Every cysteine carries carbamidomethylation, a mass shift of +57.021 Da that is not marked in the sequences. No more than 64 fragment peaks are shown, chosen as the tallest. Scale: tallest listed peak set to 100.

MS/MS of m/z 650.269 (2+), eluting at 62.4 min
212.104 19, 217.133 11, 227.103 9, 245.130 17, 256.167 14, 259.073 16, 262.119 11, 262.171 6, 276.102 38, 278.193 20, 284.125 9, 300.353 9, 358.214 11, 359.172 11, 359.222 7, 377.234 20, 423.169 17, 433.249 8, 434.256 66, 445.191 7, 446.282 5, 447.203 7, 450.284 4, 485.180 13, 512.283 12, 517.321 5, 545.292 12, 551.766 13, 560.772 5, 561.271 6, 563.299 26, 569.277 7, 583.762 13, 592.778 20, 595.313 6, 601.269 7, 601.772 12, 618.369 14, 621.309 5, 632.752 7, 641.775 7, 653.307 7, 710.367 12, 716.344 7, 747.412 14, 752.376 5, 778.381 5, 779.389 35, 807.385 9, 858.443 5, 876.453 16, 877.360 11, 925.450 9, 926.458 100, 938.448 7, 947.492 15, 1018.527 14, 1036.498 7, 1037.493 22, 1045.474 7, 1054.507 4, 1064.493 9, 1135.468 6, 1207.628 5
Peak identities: 377.234 -> y3 +PEK[Label:2H(4)] | 434.256 -> y4 +G | 563.299 -> y5 +E | 710.367 -> y6 +F | 877.360 -> y7 +S[Phospho] | 276.102 -> b2 +M[Oxidation]Q | 423.169 -> b3 +F | 262.171 -> y2-18 | 359.222 -> y3-18 | 545.292 -> y5-18 | 779.389 -> y7-98 | 926.458 -> y8-98 | 1054.507 -> y9-98 | 1135.468 -> y9-17 | 212.104 -> b2-64 | 259.073 -> b2-17 | 359.172 -> b3-64 | 227.103 -> internal-PE | 284.125 -> internal-EGP
Best candidate: M[Oxidation]QFS[Phospho]FEGPEK[Label:2H(4)] 0.99
Mods: oxidation on M1, phosphorylation on S4 and a SILAC label on K10
Calculated mass: 1298.5192 Da
Share of listed intensity explained: 49%
Protein: IQ motif and SEC7 domain-containing protein 1 (IQSEC1, Q6DN90)
Protein's organism: Homo sapiens
Residues the ladder does not order: M1-Q2, P8-K10

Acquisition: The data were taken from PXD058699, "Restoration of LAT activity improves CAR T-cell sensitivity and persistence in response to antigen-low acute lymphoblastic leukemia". The sample was sourced from Homo sapiens. Conditions of this sample: strain: Jurkat (CD22BBz CAR clone) co-incubated with NALM6; material: cells; time: 15 min co-incubation; extract: phosphopeptides (TiO2 and Fe-NTA enrichment); fraction: high pH fraction 6. Proteolysis was carried out with trypsin. Acquired on Q Exactive HF-X with HCD.